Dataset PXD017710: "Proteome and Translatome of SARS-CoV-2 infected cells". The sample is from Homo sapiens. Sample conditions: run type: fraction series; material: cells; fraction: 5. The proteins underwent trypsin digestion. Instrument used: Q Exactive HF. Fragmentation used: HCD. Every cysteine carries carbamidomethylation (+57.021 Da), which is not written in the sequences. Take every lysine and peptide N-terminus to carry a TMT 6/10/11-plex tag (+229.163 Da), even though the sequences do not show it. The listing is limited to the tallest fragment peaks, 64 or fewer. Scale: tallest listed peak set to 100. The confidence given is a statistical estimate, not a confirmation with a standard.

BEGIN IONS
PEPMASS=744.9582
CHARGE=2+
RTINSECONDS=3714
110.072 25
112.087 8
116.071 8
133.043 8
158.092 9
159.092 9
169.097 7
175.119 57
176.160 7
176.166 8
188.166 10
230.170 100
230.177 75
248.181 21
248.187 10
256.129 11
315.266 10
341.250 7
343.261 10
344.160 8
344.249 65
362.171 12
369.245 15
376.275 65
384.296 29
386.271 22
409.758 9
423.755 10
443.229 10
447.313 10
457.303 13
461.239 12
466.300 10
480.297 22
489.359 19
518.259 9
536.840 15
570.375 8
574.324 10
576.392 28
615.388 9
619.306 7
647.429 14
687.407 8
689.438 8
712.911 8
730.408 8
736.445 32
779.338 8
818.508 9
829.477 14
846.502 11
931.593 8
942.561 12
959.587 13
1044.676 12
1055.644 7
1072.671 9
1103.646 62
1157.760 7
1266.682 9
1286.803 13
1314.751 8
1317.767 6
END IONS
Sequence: RPYTVILIER
Confidence in the match: very strong, 99%
Modified residues: only the fixed ones
Formula: C66[13C]4H118N17[15N]O17
Monoisotopic mass: 1487.9027 Da
Error: -0.6 ppm
Intensity explained: 45%
Cleavages seen: 5 of 9
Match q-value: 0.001
Protein's organism: Homo sapiens
Order taken from the database: P2-V5, I8-E9
Ion assignments:
  112.087 imm. R-NH3
  158.092 y1-NH3+
  175.119 y1+
  230.170 cleaved tag
  344.160 int. PYT-H2O
  362.171 int. PYT
  386.271 b1+
  423.755 b5++
  461.239 int. PYTV
  466.300 b2-NH3+
  480.297 b6++
  536.840 b7++
  574.324 int. PYTVI
  687.407 int. PYTVIL
  730.408 b4-NH3+
  736.445 parent-NH3++
  818.508 a5+
  829.477 b5-NH3+
  846.502 b5+
  931.593 a6+
  942.561 b6-NH3+
  959.587 b6+
  1044.676 a7+
  1055.644 b7-NH3+
  1072.671 b7+
  1103.646 y9+